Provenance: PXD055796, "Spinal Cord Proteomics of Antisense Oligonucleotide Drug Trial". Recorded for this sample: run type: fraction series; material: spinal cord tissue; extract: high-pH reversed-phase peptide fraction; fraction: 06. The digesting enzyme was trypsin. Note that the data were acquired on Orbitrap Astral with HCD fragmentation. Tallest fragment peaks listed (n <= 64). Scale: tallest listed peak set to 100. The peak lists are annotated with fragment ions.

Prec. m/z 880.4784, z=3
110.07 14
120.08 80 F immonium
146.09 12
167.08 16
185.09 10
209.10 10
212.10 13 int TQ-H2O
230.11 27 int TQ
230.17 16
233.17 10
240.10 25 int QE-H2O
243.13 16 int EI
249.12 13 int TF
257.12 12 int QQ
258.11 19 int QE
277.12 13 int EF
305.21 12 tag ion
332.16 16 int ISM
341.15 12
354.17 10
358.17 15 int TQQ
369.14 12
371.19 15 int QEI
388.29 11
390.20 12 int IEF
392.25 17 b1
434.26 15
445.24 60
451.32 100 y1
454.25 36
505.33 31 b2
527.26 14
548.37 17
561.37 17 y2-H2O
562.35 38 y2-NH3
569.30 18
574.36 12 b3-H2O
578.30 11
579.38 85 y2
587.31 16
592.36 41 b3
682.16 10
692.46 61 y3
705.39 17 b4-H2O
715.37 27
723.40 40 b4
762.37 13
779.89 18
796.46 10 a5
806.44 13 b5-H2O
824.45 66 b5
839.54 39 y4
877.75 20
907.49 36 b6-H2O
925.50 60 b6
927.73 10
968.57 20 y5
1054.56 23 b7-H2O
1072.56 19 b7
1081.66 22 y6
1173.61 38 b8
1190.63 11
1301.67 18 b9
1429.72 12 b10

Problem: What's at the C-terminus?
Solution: That is lysine (K).

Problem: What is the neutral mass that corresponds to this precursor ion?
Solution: Take the m/z, subtract 1.00728, multiply what remains by 3, and you get 2638.413 Da.

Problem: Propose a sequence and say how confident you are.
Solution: [TMTpro]-SISMTTFTQQEIEFLQK[TMTpro] (0.99)

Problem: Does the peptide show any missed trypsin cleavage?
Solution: Missed cleavages: none.

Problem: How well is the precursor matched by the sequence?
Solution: The computed m/z is 880.4797; the error is therefore -1.5 ppm.

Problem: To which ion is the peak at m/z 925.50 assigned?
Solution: That peak, m/z 925.50, is b6: the first 6 residues (SISMTT), charge 1+.

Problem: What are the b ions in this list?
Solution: b1, b2, b3, b4, b5, b6, b7, b8, b9 and b10.